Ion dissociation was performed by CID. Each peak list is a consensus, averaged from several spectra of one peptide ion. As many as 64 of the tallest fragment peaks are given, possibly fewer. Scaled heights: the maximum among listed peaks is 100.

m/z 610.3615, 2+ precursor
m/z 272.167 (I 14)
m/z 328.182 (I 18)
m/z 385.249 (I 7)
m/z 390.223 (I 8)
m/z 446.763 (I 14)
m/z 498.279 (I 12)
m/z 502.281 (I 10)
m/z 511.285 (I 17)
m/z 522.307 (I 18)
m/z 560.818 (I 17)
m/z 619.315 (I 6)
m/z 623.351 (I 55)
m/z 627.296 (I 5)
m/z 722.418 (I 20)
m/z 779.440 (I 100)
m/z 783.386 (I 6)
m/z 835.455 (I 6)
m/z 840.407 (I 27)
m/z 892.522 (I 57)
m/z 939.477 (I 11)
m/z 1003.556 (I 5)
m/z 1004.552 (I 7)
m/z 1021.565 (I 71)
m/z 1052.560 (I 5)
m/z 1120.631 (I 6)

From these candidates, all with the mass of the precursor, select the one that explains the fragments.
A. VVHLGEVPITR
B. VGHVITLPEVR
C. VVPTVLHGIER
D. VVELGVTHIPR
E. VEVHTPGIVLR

Answer: D
Matching b and y ions: 4 for A, 2 for B, 4 for C, 16 for D and 5 for E.

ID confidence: 99%
Peak assignments: y2+ = 272.167, b3+ = 328.182, y3+ = 385.249, y7++ = 390.223, y8++ = 446.763, b5+ = 498.279, y9-H2O++ = 502.281, y9++ = 511.285, y4+ = 522.307, y10++ = 560.818, y5+ = 623.351, y6+ = 722.418, y7+ = 779.440, b8+ = 835.455, y8+ = 892.522, y9-H2O+ = 1003.556, y9+ = 1021.565, y10+ = 1120.631